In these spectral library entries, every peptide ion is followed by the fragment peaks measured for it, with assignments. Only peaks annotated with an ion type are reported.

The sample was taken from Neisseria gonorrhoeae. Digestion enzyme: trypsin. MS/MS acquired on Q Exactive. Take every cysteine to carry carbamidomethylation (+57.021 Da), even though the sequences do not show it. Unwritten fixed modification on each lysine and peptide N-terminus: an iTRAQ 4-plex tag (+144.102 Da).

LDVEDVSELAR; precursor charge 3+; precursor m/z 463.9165
145.109 19 cleaved tag
158.092 9 y1-NH3
175.119 28 y1
187.108 9 int VS
189.087 10 int SE-CO
217.082 17 int SE
229.130 12 y2-NH3
230.199 11 a1
246.157 12 y2
258.193 28 b1
330.165 7 int SEL
342.213 6 y3-NH3
359.240 35 y3
373.220 83 b2
444.294 10 a3
470.275 8 y4-H2O
472.289 36 b3
488.283 27 y4
575.315 100 y5
601.331 32 b4
674.383 8 y6
716.358 91 b5
789.410 7 y7
ID confidence: 99%